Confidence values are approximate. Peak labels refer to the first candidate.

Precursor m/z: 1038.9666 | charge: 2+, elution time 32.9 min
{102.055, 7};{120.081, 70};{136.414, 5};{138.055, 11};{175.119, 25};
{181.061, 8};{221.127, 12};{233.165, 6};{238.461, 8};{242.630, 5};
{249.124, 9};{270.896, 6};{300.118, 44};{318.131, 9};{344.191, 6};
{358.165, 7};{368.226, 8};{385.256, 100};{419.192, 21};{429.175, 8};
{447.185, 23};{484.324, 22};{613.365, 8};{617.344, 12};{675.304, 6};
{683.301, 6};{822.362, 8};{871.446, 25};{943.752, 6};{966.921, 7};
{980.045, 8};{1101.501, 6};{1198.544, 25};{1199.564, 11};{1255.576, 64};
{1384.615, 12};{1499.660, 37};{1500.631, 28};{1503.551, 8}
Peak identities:
175.119,y1+ +R
385.256,y3+ +PL
484.324,y4+ +V
613.365,y5+ +E
871.446,y7+ +EQ(deam)
1101.501,y9+ +DD
1198.544,y10+ +P
1255.576,y11+ +G
1384.615,y12+ +E
1499.660,y13+ +D
318.131,b3+ +EST
822.362,b7+
368.226,y3-NH3+
300.118,b3-H2O+
447.185,b4-H2O+
675.304,b6-H2O+
102.055,a1+
221.127,TF-CO internal
249.124,TF internal
120.081,imm F
Rank 1: ESTFLDEGPDDEQ(deam)EVPLR (very strong)
Modified residues: deamidation on Q13
Theoretical neutral mass: 2075.9171 Da
Share of listed intensity explained: 75%
Bond coverage: 11 of 17
Organism: Homo sapiens
Residues whose order the peaks leave open: E1-T3, F4-L5, E12-Q13, P16-L17

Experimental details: Taxonomy: Homo sapiens. Post-mortem brain tissue from a person with dementia was separated by ultracentrifugation into soluble and aggregated (amyloidal plaque) protein fractions to profile their proteomes and protein deamidation. Tryptic peptides of each preparation were fractionated by ERLIC and each fraction analysed by LC-MS/MS. Proteins were subjected to digestion with trypsin. Fragmentation | HCD.